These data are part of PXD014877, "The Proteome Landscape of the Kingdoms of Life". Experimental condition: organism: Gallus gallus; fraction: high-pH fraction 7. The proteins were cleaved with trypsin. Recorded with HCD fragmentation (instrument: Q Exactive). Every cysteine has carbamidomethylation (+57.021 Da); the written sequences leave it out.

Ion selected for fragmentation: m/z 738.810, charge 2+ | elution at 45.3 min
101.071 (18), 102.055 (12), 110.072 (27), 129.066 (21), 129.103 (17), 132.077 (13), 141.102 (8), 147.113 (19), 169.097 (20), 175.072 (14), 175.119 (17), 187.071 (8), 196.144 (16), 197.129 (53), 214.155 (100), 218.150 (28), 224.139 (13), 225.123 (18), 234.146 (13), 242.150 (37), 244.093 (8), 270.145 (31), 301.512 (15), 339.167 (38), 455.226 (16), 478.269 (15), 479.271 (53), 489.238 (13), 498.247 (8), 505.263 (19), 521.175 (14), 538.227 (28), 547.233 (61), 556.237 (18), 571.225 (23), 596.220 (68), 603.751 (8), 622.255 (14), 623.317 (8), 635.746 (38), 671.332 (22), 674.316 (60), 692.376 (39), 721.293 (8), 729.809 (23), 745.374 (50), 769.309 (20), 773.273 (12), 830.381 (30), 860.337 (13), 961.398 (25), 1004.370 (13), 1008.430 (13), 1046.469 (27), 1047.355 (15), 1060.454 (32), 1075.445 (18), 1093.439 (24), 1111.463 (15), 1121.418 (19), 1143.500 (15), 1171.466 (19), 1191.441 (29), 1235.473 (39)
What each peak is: 101.071 is a(1), 102.055 is imm(E), 110.072 is imm(H), 214.155 is a(2), 224.139 is b(2)-18, 225.123 is b(2)-17, 242.150 is b(2), 339.167 is b(3)-17, 455.226 is y(4), 571.225 is b(9)-18^2, 635.746 is b(10)-18^2, 729.809 is prec-18^2, 860.337 is y(7), 961.398 is y(8), 1004.370 is b(8)-18, 1121.418 is y(9), 1171.466 is y(10)-64, 1235.473 is y(10)
Assignment: QINCTEM(+15.99)EHEVA (85%) / something else (15%)
Mods: oxidation on M7; Chemical formula: C58H93N17O24S2; Calculated monoisotopic mass: 1475.6021 Da; Share of listed intensity explained: 32%; Order not fixed by the main ion series: Q1-I2, E6-E8, H9-A12